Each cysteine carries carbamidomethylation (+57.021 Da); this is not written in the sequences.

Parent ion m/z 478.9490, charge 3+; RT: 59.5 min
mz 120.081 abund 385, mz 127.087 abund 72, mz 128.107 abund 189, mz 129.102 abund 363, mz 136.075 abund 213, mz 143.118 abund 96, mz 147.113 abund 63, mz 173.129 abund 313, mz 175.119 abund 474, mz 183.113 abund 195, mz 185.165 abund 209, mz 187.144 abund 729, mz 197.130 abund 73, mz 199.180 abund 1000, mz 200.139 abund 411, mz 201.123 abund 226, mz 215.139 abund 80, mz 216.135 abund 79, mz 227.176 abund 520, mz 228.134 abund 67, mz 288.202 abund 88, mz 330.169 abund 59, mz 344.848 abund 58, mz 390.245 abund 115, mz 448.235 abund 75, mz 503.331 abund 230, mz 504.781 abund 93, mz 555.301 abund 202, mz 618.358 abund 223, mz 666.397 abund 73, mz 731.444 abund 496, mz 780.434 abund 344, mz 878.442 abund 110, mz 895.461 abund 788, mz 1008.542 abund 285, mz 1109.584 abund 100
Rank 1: LLVTIDNYISKR (confident)
Molecular formula: C65H111N17O19 | Calculated monoisotopic mass: 1433.8242 Da | Matched intensity: 69% | Protein match: Nuclear cap-binding protein subunit 1 (DPMN_048232, A0A9D4DB79) | Residues: 200-211 | Measured neutral mass: 1433.825 Da
Fragment matches: 175.119 is y1+, 390.245 is y3+, 503.331 is y4+, 666.397 is y5+, 780.434 is y6+, 895.461 is y7+, 448.235 is y7++, 1008.542 is y8+, 504.781 is y8++, 1109.584 is y9+, 555.301 is y9++, 227.176 is b2+, 878.442 is y7-NH3+, 199.180 is a2+, 173.129 is internal VT-CO, 183.113 is internal VT-H2O, 187.144 is internal TI-CO, 197.130 is internal TI-H2O, 201.123 is internal VT, 215.139 is internal TI, 216.135 is internal SK, 136.075 is imm. Y

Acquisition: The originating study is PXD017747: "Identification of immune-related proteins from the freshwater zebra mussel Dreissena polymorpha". Material from Dreissena polymorpha was analysed. Digestion enzyme: trypsin. Acquired on Q Exactive HF.